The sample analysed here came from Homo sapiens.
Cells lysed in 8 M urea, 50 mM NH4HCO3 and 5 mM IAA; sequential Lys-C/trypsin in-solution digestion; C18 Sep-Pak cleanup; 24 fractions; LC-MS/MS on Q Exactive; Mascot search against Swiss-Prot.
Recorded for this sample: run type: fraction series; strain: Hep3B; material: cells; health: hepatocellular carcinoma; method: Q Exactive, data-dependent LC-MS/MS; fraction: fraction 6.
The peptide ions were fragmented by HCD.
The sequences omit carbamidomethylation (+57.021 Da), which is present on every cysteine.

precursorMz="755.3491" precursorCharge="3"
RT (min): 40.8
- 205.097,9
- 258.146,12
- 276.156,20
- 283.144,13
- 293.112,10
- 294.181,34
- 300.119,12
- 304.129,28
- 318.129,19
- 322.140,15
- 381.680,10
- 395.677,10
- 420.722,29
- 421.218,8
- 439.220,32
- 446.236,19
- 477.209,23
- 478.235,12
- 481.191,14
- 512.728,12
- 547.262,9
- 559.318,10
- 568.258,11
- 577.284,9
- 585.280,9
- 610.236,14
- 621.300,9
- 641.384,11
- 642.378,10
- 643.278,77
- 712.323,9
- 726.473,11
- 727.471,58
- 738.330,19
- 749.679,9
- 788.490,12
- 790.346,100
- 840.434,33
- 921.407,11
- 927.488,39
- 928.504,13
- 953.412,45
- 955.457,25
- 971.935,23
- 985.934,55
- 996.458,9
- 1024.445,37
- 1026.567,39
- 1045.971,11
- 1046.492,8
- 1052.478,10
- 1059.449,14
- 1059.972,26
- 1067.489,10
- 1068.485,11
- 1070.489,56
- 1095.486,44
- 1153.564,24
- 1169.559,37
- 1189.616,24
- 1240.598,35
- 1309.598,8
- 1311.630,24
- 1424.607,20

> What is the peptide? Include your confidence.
{"RNEQDFYAAVDDFRNEFK": "very high, 99%"}

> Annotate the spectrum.
294.181 [y2] | 322.140 [b5²⁺] | 395.677 [b6²⁺] | 420.722 [y6²⁺] | 477.209 [b7²⁺] | 478.235 [y7²⁺] | 512.728 [b8²⁺] | 547.262 [internal FRNE] | 585.280 [y9²⁺] | 643.278 [b5] | 749.679 [prec-NH3³⁺] | 790.346 [b6] | 840.434 [y6] | 921.407 [b15²⁺] | 953.412 [b7] | 955.457 [y7] | 985.934 [b16²⁺] | 996.458 [a8] | 1024.445 [b8] | 1052.478 [y8-H2O] | 1067.489 [a9] | 1068.485 [a9 isotope] | 1070.489 [y8] | 1095.486 [b9] | 1169.559 [y9] | 1240.598 [y10] | 1311.630 [y11] | 1424.607 [b12]

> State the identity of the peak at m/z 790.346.
Peak at m/z 790.346, assigned b6: the first 6 residues (RNEQDF), charge 1+.

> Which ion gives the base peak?
At m/z 790.346 the ion is b6, which denotes the first 6 residues (RNEQDF), charge 1+.

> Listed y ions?
y2, y6, y7, y8, y9, y10 and y11.